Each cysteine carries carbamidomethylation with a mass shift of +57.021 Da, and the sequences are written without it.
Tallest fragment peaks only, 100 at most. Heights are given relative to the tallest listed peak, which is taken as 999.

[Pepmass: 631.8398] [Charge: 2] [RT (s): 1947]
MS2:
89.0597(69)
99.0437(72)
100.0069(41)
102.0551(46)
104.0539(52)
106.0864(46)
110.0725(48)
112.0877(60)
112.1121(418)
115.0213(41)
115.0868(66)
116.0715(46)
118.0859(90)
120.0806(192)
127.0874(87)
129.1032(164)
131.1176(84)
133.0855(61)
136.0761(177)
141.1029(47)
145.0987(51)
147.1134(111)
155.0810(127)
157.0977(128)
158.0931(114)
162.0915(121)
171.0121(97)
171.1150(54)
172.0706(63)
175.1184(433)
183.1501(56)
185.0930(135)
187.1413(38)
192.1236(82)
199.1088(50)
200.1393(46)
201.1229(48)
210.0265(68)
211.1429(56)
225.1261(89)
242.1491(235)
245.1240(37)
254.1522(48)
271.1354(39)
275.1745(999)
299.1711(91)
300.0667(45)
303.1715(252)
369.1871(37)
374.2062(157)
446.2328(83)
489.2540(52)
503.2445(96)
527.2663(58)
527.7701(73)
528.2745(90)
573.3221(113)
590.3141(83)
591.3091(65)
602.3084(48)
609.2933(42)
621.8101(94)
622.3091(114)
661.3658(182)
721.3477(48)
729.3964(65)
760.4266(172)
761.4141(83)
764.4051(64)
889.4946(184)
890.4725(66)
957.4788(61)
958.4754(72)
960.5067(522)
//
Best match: [Delta:H(2)C(2)]-YLAEVATGEKR
Confidence in the match: 80%
Lower-ranked matches: none found
Observed mass: 1261.665 Da
Marked peaks:
immonium E	102.0551
immonium R-NH3	112.0877
immonium Y	136.0761
y1-NH3	158.0931
a1	162.0915
y1	175.1184
a2	275.1745
b2	303.1715
b3	374.2062
b4	503.2445
y5	590.3141
b5	602.3084
y6	661.3658
y7	760.4266
y9	960.5067

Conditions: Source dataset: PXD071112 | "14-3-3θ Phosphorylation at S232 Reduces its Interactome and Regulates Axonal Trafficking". Sample: Mus musculus. The proteins underwent trypsin digestion. The measurements used LTQ Orbitrap Velos as the mass spectrometer and HCD for fragmentation.